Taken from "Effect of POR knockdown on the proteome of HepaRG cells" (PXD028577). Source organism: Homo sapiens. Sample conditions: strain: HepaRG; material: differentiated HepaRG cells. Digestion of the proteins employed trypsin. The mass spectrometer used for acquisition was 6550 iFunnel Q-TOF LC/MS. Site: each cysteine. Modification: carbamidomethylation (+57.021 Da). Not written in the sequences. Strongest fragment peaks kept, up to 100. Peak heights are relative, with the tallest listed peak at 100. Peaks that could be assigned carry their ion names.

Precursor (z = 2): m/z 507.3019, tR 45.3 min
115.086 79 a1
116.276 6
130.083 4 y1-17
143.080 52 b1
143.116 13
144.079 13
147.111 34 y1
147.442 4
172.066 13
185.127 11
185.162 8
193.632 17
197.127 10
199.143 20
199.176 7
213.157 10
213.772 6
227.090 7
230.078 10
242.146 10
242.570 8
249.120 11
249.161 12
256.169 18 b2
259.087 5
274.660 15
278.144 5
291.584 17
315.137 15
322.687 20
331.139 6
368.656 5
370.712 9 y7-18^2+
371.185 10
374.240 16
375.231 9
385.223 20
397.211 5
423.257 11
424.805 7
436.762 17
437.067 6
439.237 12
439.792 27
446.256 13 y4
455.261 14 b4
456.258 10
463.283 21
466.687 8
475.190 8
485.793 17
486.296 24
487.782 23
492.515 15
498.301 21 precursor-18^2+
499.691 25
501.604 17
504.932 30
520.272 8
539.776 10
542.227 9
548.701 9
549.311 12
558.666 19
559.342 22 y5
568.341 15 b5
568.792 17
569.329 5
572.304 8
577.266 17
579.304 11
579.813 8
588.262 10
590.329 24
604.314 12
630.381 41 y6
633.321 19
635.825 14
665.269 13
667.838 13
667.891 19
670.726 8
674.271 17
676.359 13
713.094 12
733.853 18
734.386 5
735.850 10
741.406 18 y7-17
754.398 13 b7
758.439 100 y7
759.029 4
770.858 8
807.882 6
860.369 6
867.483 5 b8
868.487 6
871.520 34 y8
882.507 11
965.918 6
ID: [Carbamyl]-VLQALEGLK
Confidence: 0.90
Also possible: nothing close
Modified residues: carbamylation on the N-terminus; Monoisotopic mass: 1012.5917 Da; Precursor error: -2.4 ppm; Share of listed intensity explained: 33%; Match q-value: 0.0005; Protein: Small ribosomal subunit protein eS19 (RPS19, P39019); Location: 103-111; Taxon: Homo sapiens; Measured neutral mass: 1012.589 Da